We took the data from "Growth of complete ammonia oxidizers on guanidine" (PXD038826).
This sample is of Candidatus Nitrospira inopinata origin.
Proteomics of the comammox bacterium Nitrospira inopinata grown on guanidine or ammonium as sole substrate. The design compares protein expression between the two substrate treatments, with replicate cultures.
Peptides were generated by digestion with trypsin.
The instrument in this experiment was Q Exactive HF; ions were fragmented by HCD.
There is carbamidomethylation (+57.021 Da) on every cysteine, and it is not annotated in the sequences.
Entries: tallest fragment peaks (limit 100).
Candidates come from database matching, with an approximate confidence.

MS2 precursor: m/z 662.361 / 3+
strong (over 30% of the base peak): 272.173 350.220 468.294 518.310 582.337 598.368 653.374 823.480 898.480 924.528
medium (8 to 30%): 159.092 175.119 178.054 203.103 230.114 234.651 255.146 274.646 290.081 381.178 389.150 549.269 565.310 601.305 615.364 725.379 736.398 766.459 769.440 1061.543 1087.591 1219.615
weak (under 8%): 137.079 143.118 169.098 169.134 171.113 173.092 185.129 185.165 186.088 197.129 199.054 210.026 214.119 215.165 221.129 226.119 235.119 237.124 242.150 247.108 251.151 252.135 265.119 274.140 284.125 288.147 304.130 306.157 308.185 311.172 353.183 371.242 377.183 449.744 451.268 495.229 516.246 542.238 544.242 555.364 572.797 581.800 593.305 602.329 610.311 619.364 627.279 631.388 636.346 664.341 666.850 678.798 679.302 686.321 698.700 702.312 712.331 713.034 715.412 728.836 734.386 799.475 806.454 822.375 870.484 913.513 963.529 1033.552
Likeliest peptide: VIHPAPPGEYTGLANPVPR
Probability: 99%
Other possibilities: nothing close
Mods: none | Formula: C91H141N25O25 | Calculated monoisotopic mass: 1984.0530 Da | Share of listed intensity explained: 75% | Bonds covered: 14 of 18 | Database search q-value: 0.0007 | Protein's organism: Candidatus Nitrospira
Ions assigned: {"468.294": "y4", "653.374": "y6", "823.480": "y8", "582.337": "y5", "898.480": "b9", "350.220": "b3", "924.528": "y9", "518.310": "b5", "272.173": "y2", "766.459": "y7", "255.146": "y2-NH3", "1219.615": "b12", "175.119": "y1", "381.178": "int(PPGE)", "601.305": "b12-H2O²⁺", "725.379": "y14-H2O²⁺", "769.440": "b8", "1061.543": "b10", "234.651": "y4²⁺", "565.310": "y5-NH3", "549.269": "int(PAPPGE)", "615.364": "b6", "1087.591": "y10", "247.108": "int(YT-H2O)", "734.386": "y14²⁺", "284.125": "int(PGE)", "143.118": "int(GL-CO)", "544.242": "int(PPGEY)", "610.311": "b12²⁺", "306.157": "int(HPA)", "171.113": "int(GL)", "169.134": "int(PV-CO)", "242.150": "int(GLA)", "235.119": "int(HP)", "237.124": "int(YT-CO)", "572.797": "b11-H2O²⁺", "371.242": "y3", "265.119": "int(YT)", "870.484": "a9", "197.129": "int(PV)", "186.088": "int(AN)", "806.454": "y8-NH3", "666.850": "b13²⁺", "169.098": "int(PA)", "581.800": "b11²⁺", "449.744": "b9²⁺", "311.172": "int(NPV)", "308.185": "b6²⁺", "185.165": "a2", "252.135": "int(PPG)", "185.129": "int(LA)", "1033.552": "a10", "451.268": "y4-NH3", "636.346": "y6-NH3", "251.151": "int(IH)"}